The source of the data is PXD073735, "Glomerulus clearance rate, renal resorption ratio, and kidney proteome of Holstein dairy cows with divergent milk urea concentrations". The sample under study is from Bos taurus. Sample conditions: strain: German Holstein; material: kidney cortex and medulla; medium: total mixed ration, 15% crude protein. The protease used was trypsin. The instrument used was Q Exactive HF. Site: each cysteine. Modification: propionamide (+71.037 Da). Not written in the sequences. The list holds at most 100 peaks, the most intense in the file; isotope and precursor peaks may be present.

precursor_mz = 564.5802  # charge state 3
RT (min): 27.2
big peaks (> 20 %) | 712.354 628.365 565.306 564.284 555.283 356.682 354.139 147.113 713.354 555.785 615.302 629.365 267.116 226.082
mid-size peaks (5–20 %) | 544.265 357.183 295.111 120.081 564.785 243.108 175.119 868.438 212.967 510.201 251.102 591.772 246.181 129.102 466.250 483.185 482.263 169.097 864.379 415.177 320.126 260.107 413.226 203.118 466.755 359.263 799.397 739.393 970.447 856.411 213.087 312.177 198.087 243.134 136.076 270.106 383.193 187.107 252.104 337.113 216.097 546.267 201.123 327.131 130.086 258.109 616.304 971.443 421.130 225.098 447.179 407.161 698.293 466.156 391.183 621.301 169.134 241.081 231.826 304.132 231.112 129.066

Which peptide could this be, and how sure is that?
M[Oxidation]FTNPDNGSPAMTHR (prob. 99%)

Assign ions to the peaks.
175.119 y1 | 312.177 y2 | 413.226 y3 | 544.265 y4 | 615.302 y5 | 712.354 y6 | 356.682 y6^2+ | 799.397 y7 | 856.411 y8 | 970.447 y9 | 591.772 y11^2+ | 295.111 b2 | 510.201 b4 | 231.112 b2-CH4SO | 267.116 a2 | 304.132 internal AMT | 327.131 internal NPD | 120.081 imm F | 357.183 y6^2+ 13C | 616.304 y5 13C | 713.354 y6 13C | 971.443 y9 13C